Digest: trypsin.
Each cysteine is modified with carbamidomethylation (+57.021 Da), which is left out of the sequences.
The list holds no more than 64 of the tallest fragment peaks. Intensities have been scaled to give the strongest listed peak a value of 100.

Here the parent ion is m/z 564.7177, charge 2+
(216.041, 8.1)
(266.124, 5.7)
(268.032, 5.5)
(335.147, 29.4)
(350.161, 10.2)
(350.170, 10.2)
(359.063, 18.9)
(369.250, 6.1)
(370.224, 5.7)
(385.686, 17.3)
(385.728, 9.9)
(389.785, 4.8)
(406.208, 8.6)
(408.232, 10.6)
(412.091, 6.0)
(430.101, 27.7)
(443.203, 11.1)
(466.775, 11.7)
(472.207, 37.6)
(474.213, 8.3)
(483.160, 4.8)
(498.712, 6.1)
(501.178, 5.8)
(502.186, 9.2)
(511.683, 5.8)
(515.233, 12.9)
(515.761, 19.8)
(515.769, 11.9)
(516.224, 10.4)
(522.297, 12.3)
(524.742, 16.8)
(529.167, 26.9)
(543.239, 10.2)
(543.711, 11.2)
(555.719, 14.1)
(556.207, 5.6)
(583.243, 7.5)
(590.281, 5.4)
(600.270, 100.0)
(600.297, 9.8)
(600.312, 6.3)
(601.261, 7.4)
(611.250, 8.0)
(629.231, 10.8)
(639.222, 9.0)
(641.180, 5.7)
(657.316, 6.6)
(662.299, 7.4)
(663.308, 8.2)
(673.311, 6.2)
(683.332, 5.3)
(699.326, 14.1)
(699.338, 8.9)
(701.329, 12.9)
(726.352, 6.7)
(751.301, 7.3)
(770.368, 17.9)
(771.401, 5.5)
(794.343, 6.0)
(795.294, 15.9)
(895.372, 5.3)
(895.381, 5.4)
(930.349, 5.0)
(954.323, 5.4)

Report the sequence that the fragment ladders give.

The precursor's neutral mass is 1127.421 Da, given m/z 564.7177 and charge 2+.

The y ions, taken from the C-terminus, build up from water plus a proton (19.018):
y2 335.147: +316.129 = possibly C(+57.02) + R (order not shown)
y3 472.207: +137.060 = H
y4 600.270: +128.063 = Q
y5 699.338: +99.068 = V
y6 770.368: +71.030 = A
Going from the last y ion to the whole peptide (MH+): 358.06 = residues left unassigned

b ions: N-terminus first, starting mass one proton (1.007):
b(n) 359.063: +358.056 = residues left unassigned
b(n) 430.101: +71.038 = A
b(n) 529.167: +99.066 = V
b(n) 954.323: +425.156 = residues left unassigned
Between the last b ion and the whole peptide (MH+ - H2O): 156.09 = R

From b 954.323, y 335.147 and the neutral mass: 160.03 = C(+57.02)

The steps fix [gap 358.056]AVQHCR, where a mass stands for residues that they leave open.

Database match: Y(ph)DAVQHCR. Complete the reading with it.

Y(ph)D accounts for the 358.056 gap (calc. 358.057).
The whole peptide comes to 1127.422 Da, against 1127.421 measured.

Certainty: 0.99
Fragment assignments: 600.270 y4+; 472.207 y3+; 335.147 y2+; 430.101 b3+; 529.167 b4+; 359.063 b2+; 770.368 y6+; 385.686 y6++; 555.719 parent-H2O++; 443.203 y7++; 350.170 y5++; 639.222 b5-H2O+; 699.338 y5+; 216.041 a1+; 583.243 y4-NH3+; 412.091 b3-H2O+; 266.124 QH internal; 556.207 parent-NH3++; 954.323 b7+